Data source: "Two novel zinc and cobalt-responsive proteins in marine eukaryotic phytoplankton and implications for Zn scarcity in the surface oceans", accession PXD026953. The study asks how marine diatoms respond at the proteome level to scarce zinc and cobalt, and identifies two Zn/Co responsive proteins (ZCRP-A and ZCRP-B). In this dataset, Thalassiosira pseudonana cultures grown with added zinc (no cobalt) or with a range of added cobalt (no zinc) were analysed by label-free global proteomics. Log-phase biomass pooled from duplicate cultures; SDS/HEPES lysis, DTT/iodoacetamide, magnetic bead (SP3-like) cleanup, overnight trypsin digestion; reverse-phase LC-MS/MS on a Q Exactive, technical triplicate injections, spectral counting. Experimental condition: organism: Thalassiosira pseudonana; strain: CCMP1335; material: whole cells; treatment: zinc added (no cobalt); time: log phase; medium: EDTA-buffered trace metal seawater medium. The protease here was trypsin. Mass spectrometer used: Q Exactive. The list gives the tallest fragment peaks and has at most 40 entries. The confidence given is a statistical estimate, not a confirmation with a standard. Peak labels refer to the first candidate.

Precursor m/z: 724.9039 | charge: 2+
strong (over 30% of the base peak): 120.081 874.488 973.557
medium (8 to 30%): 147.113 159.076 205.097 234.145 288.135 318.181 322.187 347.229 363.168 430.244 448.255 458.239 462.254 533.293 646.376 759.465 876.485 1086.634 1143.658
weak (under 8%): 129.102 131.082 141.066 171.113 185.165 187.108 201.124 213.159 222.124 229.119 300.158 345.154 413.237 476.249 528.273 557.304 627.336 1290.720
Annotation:
- 120.081: Imm-F
- 129.102: y1-H2O
- 131.082: a2
- 141.066: b2-H2O
- 147.113: y1
- 159.076: b2
- 171.113: GL internal
- 185.165: LV-CO internal
- 201.124: LS internal
- 205.097: FG internal
- 213.159: LV internal
- 229.119: DI internal
- 234.145: y2
- 288.135: b3-H2O
- 318.181: FGL internal
- 345.154: b4-H2O
- 347.229: y3
- 363.168: b4
- 413.237: DILA internal
- 448.255: a5
- 458.239: b5-H2O
- 462.254: y4
- 476.249: b5
- 533.293: y5
- 557.304: b6-H2O
- 646.376: y6
- 759.465: y7
- 874.488: y8
- 973.557: y9
- 1086.634: y10
- 1143.658: y11
- 1290.720: y12
Top candidate: GTFGLVDILADLSK (confidence 99%)
Modified residues: none | Calculated monoisotopic mass: 1447.7922 Da | Share of listed intensity explained: 91% | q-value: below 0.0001 | Observed mass: 1447.793 Da | Stretches of unproven order: G1-T2